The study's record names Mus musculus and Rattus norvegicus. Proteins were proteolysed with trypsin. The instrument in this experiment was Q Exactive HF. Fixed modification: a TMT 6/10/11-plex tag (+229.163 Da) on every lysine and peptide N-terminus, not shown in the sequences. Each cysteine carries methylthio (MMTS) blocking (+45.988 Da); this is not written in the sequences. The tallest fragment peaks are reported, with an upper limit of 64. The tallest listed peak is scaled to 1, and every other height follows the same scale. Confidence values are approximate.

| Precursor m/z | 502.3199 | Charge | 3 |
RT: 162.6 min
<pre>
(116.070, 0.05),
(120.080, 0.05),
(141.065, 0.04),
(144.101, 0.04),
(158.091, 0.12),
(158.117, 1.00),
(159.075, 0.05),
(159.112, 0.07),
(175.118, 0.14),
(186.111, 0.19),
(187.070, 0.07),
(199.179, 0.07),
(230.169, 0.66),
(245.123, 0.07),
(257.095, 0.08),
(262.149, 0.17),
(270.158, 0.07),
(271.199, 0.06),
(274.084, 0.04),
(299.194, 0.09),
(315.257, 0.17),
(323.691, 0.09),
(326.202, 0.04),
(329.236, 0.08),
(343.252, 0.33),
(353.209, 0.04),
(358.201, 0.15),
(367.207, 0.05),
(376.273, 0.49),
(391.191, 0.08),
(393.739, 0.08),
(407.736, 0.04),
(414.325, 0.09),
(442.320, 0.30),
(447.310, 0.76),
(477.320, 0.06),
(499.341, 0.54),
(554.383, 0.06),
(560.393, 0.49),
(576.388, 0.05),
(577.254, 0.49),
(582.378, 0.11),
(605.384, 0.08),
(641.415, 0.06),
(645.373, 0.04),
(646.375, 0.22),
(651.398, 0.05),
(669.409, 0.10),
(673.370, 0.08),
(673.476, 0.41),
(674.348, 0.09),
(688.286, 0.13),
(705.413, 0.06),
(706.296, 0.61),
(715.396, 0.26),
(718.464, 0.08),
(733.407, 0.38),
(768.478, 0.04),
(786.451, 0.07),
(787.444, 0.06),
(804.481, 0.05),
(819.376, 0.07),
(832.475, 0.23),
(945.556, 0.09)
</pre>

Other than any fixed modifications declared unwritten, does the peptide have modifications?
Yes, it is modified: oxidation on M4.

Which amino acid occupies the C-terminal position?
K (lysine).

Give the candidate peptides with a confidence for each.
LVGM[Oxidation]SVLLAK (confidence 0.99)

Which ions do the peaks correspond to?
376.27 [y(1)+ +K] | 447.31 [y(2)+ +A] | 560.39 [y(3)+ +L] | 673.48 [y(4)+ +L] | 343.25 [b(1)+ +L] | 442.32 [b(2)+ +V] | 499.34 [b(3)+ +G] | 646.38 [b(4)+ +M[Oxidation]] | 733.41 [b(5)+ +S] | 832.48 [b(6)+ +V] | 945.56 [b(7)+ +L] | 582.38 [b(4)-CH4SO+] | 669.41 [b(5)-CH4SO+] | 715.40 [b(5)-H2O+] | 768.48 [b(6)-CH4SO+] | 315.26 [a(1)+] | 414.33 [a(2)+] | 705.41 [a(5)+] | 804.48 [a(6)+] | 230.17 [intact tag]